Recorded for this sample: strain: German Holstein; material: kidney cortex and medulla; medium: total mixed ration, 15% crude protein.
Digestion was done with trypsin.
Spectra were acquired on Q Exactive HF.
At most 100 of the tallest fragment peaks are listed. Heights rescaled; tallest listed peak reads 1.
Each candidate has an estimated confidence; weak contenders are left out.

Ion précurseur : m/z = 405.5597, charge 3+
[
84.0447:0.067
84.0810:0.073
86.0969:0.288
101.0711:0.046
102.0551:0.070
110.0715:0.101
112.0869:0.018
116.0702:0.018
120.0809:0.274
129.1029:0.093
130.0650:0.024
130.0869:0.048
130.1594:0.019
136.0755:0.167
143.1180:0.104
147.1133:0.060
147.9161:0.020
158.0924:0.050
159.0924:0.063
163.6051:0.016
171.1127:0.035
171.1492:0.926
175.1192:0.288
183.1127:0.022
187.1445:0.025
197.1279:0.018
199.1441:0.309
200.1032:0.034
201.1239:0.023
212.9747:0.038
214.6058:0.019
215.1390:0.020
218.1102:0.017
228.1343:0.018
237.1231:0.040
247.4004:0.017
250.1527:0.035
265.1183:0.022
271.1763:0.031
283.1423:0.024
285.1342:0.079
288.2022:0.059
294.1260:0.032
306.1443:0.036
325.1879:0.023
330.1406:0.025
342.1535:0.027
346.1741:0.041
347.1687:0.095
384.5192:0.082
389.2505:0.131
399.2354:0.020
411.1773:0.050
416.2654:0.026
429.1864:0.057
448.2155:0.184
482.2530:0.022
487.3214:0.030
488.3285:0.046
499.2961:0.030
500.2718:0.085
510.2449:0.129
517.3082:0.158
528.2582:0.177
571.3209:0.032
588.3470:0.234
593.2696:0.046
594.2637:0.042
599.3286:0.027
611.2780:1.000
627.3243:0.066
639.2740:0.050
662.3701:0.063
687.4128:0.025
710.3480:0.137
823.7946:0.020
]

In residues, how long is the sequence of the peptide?
11 residues long.

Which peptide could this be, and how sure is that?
{"HFGSVVAQTIR": "confident, 99%"}

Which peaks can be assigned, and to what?
imm. Q-17 at 84.0447 | imm. L/I at 86.0969 | imm. Q at 101.0711 | imm. H at 110.0715 | imm. R-17 at 112.0869 | imm. F at 120.0809 | y1-17 at 158.0924 | y1 at 175.1192 | y4-18^2 at 250.1527 | y2-17 at 271.1763 | b2 at 285.1342 | y2 at 288.2022 | b3 at 342.1535 | y3 at 389.2505 | b4-18 at 411.1773 | b4 at 429.1864 | y4-18 at 499.2961 | b5-18 at 510.2449 | y4 at 517.3082 | b5 at 528.2582 | y5-17 at 571.3209 | y5 at 588.3470 | a6 at 599.3286 | b6 at 627.3243 | y6 at 687.4128

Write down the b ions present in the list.
b2, b3, b4, b5 and b6.